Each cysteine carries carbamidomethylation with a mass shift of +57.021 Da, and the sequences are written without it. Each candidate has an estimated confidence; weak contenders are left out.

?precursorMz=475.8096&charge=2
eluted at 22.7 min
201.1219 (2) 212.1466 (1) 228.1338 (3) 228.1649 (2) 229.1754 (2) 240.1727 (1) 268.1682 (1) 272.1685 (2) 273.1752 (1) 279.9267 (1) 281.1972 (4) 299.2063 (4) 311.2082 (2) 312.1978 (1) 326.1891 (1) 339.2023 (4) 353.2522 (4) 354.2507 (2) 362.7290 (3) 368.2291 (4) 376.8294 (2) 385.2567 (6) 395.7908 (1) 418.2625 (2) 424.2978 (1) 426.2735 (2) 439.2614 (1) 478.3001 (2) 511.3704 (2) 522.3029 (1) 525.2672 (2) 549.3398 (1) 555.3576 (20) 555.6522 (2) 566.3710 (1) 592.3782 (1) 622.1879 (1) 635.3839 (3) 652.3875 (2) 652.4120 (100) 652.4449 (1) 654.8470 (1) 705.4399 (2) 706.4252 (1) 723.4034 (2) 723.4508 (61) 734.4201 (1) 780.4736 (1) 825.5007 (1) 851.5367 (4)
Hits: {"VKAPGIIPR": "very high, 99%"}
PTMs: none
Calculated monoisotopic mass: 949.6073 Da
Mass error: -2.8 ppm
Measured neutral mass: 949.605 Da
Specificity: one end was not made by the enzyme
Fragment matches:
272.1685 → y2+
281.1972 → b3-H2O+
299.2063 → b3+
339.2023 → internal APGI
368.2291 → y3-NH3+
385.2567 → y3+
426.2735 → y8++
478.3001 → internal PGIIP
549.3398 → b6-NH3+
555.3576 → y5+
566.3710 → b6+
635.3839 → y6-NH3+
652.4120 → y6+
706.4252 → y7-NH3+
723.4508 → y7+
851.5367 → y8+

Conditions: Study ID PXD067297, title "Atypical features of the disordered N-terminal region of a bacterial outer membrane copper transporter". The analysed material came from Caulobacter vibrioides NA1000. Sample conditions: strain: NA1000; medium: PYE. Digested with trypsin. Which instrument? timsTOF Pro.